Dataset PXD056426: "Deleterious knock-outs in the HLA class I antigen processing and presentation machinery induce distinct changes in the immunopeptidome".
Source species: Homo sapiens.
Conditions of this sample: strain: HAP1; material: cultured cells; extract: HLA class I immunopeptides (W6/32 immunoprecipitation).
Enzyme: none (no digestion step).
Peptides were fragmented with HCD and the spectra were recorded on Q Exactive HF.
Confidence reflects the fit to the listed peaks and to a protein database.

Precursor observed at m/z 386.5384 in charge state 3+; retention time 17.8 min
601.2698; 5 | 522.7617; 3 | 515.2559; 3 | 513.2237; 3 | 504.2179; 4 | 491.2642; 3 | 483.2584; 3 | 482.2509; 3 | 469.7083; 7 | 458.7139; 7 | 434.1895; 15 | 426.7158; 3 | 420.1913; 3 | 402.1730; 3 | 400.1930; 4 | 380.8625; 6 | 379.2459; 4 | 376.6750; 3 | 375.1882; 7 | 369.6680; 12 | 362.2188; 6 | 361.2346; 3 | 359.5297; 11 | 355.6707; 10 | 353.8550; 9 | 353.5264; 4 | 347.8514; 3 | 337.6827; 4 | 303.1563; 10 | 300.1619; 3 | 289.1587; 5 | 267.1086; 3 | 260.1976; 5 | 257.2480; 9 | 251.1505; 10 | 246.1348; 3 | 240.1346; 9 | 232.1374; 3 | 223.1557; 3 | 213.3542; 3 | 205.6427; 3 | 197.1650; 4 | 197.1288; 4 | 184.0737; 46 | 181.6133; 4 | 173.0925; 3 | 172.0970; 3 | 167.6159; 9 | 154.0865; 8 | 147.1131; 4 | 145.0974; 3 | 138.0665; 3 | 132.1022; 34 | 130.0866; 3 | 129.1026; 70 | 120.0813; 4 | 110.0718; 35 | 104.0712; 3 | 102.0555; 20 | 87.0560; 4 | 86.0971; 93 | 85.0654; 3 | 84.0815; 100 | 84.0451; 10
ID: KLHENM(ox)EKL, 99%
Modifications: oxidation on M6
Molecular formula: C49H84N14O16S
Theoretical neutral mass: 1156.5910 Da
Precursor error: +2.0 ppm
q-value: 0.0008
Protein: Protein diaphanous homolog 3 (DIAPH3, Q9NSV4)
Position in protein: 969-977
Taxon: Homo sapiens
Labelled peaks: {"immonium E-H2O": 84.05, "immonium K-NH3": 84.08, "immonium L/I": 86.10, "immonium N": 87.06, "immonium E": 102.06, "immonium H": 110.07, "y1": 132.10, "b3-NH3^2+": 181.61, "b4-NH3^2+": 246.13, "y2": 260.20, "b5-NH3^2+": 303.16, "b3-H2O": 361.23, "b3-NH3": 362.22, "b6-NH3^2+": 376.68, "b3": 379.25, "precursor-NH3^3+": 380.86, "y7-CH4SO^2+": 426.72, "y7^2+": 458.71, "y8-CH4SO^2+": 483.26, "b4-NH3": 491.26, "y8^2+": 515.26}